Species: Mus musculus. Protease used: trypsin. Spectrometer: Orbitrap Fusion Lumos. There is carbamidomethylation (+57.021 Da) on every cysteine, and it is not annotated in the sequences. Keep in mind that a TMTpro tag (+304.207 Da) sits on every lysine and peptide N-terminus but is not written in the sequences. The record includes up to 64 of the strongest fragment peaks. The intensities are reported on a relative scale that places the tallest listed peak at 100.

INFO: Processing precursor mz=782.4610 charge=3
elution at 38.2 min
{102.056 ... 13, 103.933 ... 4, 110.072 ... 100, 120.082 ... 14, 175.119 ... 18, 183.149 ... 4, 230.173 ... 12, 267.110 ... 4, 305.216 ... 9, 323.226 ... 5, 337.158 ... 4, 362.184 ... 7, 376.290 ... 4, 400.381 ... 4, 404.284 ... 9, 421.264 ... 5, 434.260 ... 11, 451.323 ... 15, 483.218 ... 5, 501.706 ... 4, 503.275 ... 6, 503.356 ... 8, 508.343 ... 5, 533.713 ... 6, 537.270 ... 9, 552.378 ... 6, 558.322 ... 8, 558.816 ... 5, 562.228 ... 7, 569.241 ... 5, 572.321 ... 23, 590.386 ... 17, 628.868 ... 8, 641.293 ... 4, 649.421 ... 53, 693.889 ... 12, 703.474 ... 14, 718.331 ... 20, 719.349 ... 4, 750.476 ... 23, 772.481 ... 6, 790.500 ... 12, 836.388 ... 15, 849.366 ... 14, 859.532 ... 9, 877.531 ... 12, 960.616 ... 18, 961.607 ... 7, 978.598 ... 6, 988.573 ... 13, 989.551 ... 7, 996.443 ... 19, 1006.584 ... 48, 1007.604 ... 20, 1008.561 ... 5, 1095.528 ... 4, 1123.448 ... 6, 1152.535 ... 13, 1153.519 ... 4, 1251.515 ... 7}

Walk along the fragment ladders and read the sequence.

The precursor has m/z 782.4610 and charge 3+, which gives a neutral mass of 2344.361 Da.

Take water plus a proton (19.018) as the start and read the y series from the C-terminus:
y1 451.323: +432.305 = K(+304.21)
y2 552.378: +101.055 = T
y3 649.421: +97.043 = P
y4 750.476: +101.055 = T
y6 960.616: +210.140 = perhaps L/I + P (order unknown)
Going from the last y ion to the whole peptide (MH+): 1384.75 = a gap, not read here

The b series is read from the N-terminus and starts from a proton (1.007):
b1 404.284: +403.277 = V with the terminal +304.21
b2 503.356: +99.072 = V
b3 590.386: +87.030 = S
b4 703.474: +113.088 = L/I
b5 790.500: +87.026 = S
b6 877.531: +87.031 = S
b7 1006.584: +129.053 = E

b 1006.584 plus y 960.616 differs from the neutral mass plus two protons by 379.18 = a gap, not read here

These steps get as far as VVSLSSE<gap 379.18><gap 210.140>TPTK, leaving the gaps open. I and L are not distinguished.

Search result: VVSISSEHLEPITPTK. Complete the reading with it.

379.18 Da is HLE, whose residues add up to 379.186.
210.140 Da is PI, whose residues add up to 210.137.
Calculated mass 2344.350 Da; observed 2344.361 Da.

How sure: 99%
Assignments: 110.07 H immonium, 649.42 y3, 1006.58 b7, 572.32 b8^2+, 750.48 y4, 960.62 y6, 590.39 b3, 451.32 y1, 703.47 b4, 988.57 b7-H2O, 102.06 E immonium, 877.53 b6, 790.50 b5, 404.28 b1, 305.22 whole tag, 859.53 b6-H2O, 628.87 b9^2+, 503.36 b2, 772.48 b5-H2O, 552.38 y2, 267.11 internal EH, 376.29 a1